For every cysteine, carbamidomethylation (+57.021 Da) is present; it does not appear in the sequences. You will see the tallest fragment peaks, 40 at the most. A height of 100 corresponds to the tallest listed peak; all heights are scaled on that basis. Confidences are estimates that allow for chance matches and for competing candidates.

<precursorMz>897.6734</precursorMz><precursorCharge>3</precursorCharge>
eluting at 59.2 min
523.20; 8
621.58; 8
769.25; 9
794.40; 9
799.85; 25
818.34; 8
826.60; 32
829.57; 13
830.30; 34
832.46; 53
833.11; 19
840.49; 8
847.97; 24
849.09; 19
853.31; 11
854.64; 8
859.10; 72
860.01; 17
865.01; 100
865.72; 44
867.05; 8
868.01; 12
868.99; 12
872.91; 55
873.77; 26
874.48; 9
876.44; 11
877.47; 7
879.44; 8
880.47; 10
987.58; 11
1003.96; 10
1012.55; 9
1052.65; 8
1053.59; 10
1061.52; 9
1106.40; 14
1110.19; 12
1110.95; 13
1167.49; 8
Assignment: DGDALDLEES[Phospho]SS[Phospho]S[Phospho]EHAERPPGPR
Confidence: very weak, 20%
Other contenders: DGDALDLEES[Phospho]S[Phospho]SS[Phospho]EHAERPPGPR - very weak, 20%; DGDALDLEES[Phospho]S[Phospho]S[Phospho]SEHAERPPGPR - very weak, 20%; DGDALDLEESS[Phospho]S[Phospho]S[Phospho]EHAERPPGPR - very weak, 10%; something else - very weak, 30%
Fragment matches (first sequence):
523.20 y5
621.58 y15+++
818.34 y14-H3PO4++
840.49 y21+++
865.01 p-H3PO4+++
879.44 y8
1003.96 y17-H3PO4++
1052.65 y17++
1061.52 y18-H3PO4++

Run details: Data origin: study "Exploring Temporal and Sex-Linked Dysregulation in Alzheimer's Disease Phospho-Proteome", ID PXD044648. In terms of species, the sample is from Mus musculus. The sample: material: hippocampus; time: 9 months of age; extract: TiO2-enriched phosphopeptides. Digestion of the proteins employed trypsin. Mass spectrometer LTQ Orbitrap Elite, fragmentation CID. The fragment scans are low resolution (about ±0.5 m/z).